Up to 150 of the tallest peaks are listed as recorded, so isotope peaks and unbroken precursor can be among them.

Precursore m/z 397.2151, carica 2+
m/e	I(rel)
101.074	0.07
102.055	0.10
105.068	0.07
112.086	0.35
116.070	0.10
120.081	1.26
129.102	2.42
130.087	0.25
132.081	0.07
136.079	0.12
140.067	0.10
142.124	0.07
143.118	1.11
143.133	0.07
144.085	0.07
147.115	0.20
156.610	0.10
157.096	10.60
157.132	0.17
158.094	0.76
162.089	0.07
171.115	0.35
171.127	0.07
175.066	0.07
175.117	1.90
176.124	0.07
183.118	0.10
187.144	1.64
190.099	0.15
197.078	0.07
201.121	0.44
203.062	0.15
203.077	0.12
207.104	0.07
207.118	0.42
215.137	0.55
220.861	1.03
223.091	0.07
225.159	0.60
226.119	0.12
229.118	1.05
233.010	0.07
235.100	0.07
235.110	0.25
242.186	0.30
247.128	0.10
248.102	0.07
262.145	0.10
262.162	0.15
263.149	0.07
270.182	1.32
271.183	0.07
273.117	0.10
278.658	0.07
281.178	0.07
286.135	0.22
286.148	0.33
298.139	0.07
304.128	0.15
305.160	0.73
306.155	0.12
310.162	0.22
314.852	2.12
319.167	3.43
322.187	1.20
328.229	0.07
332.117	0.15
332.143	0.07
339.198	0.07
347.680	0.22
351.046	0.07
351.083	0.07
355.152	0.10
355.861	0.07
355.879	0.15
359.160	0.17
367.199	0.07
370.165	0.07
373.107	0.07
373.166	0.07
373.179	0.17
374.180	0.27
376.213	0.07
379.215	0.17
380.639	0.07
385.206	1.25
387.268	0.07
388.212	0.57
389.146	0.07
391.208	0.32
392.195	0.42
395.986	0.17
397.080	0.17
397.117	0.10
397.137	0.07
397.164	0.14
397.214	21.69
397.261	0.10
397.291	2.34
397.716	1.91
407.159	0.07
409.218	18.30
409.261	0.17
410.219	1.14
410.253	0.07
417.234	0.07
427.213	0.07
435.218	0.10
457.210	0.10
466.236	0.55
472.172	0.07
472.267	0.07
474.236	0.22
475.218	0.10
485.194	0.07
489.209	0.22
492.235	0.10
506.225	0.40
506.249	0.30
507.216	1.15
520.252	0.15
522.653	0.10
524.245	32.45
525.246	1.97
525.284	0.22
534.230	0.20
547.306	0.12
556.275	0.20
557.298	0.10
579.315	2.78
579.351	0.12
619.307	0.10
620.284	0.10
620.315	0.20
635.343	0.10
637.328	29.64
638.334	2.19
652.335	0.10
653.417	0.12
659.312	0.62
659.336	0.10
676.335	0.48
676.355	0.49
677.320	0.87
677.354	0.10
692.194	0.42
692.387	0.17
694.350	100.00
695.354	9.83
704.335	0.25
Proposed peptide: VGLDSFR, very strong, 99%
Modifications: none
Monoisotopic mass: 792.4130 Da
Error: +3.3 ppm
Intensity explained: 90%
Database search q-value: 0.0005
Peak identities: 694.350 (y6); 524.245 (y4); 637.328 (y5); 397.214 (parent^2+); 409.218 (y3); 157.096 (b2); 695.354 (y6 M+1); 319.167 (y5^2+); 129.102 (a2); 638.334 (y5 M+1); 525.246 (y4 M+1); 397.716 (parent^2+ M+1); 175.117 (y1); 270.182 (b3); 120.081 (immonium F); 385.206 (b4); 322.187 (y2); 507.216 (y4-17); 410.219 (y3 M+1); 229.118 (int. LD); 677.320 (y6-17); 158.094 (y1-17); 305.160 (y2-17); 388.212 (parent-18^2+); 676.335 (y6-18); 201.121 (int. LD-28); 392.195 (y3-17); 112.086 (immonium R-17); 391.208 (y3-18); 242.186 (a3); 310.162 (y5-18^2+); 347.680 (y6^2+); 619.307 (b6); 271.183 (b3 M+1); 367.199 (b4-18)

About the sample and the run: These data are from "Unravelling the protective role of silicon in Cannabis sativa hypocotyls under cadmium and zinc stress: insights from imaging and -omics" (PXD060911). Organism of origin: Cannabis sativa. Conditions of this sample: material: hypocotyl; treatment: cadmium + silicon. Protease used: trypsin. The peptide ions were fragmented by CID; the mass spectrometer was TripleTOF 6600.